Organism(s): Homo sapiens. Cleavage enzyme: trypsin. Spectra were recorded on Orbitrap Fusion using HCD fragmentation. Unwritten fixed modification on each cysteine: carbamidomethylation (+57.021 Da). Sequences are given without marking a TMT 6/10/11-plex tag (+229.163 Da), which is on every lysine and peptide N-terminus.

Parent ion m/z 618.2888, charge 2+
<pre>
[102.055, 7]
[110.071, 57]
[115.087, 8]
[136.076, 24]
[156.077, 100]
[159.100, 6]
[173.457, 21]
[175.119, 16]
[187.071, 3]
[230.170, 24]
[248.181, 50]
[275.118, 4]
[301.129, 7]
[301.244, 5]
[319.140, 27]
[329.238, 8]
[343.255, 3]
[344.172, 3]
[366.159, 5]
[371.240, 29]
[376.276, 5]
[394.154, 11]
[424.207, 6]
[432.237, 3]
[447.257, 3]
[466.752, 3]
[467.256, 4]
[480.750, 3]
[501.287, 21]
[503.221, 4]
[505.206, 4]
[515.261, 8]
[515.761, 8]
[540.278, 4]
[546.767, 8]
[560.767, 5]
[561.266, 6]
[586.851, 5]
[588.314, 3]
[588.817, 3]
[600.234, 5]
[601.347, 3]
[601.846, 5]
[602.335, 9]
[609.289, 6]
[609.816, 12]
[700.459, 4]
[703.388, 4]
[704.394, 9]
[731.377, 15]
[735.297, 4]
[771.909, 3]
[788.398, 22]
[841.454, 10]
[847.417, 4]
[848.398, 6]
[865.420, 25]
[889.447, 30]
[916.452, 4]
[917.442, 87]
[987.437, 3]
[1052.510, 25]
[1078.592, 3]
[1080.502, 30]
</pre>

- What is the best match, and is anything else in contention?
  VGDTEGEYH
Conf.: 99%
Close rivals: none

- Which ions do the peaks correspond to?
  Imm-E 102.055, Imm-H 110.071, Imm-Y 136.076, y1 156.077, internal EG 187.071, intact tag 230.170, y2-H2O 301.129, a1 301.244, y2 319.140, b1 329.238, b3 501.287, y4 505.206, b4 602.335, precursor-H2O++ 609.289, b5 731.377, y6 735.297, b6 788.398, a7 889.447, b7 917.442, a8 1052.510, b8 1080.502

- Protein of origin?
  A-kinase anchor protein 4 (AKAP4, Q5JQC9), residues 140 to 148.

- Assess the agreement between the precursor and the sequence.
  Expected m/z 618.2907; deviation -3.1 ppm.

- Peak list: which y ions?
  y1, y2, y4 and y6.

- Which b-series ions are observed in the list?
  b1, b3, b4, b5, b6, b7 and b8.